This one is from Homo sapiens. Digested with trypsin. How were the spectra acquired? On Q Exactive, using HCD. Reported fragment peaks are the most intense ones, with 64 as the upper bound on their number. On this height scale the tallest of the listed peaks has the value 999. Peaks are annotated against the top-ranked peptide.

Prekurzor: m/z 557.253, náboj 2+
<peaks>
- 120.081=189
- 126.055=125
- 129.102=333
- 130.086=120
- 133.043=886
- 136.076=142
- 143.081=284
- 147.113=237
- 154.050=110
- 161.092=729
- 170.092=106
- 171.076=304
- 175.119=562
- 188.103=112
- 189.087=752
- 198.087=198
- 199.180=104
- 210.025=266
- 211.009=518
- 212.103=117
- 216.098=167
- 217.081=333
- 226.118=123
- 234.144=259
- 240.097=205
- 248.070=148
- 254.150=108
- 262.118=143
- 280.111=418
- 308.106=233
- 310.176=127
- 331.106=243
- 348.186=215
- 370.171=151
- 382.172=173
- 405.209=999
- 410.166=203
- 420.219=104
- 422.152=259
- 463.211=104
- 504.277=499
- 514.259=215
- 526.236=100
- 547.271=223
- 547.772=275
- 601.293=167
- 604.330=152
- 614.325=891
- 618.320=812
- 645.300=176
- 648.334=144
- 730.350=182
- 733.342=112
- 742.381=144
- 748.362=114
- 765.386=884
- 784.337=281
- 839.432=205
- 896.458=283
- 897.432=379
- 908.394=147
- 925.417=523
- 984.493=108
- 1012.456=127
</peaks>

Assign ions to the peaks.
y1 +K (147.113), y2 +S (234.144), y3 +N (348.186), y4 +G (405.209), y5 +V (504.277), y6 +N (618.320), y7 +F (765.386), y8 +C[+57.0215] (925.417), y8^2 (463.211), y9 +S (1012.456), b2 +TS (189.087), y1-H2O (129.102), y1-NH3 (130.086), y6-NH3 (601.293), y7-NH3 (748.362), y8-NH3 (908.394), b2-H2O (171.076), b3-H2O (331.106), a2 (161.092), int(SC[+57.0215]) (248.070), int(FN) (262.118), int(C[+57.0215]F-CO) (280.111), int(C[+57.0215]F) (308.106), int(C[+57.0215]FN) (422.152), imm(F) (120.081), imm(C(cam)) (133.043)

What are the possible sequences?
TSC[+57.0215]FNVGNSK (prob. 0.99)
Apparently also in the isolation window: QSGPGAPNLDR, charge 2, m/z 556.28; its peaks: y1 (175.119), b2 (216.098), b4 (370.171), y5 (614.325), y7 (742.381), y8 (839.432), y9 (896.458)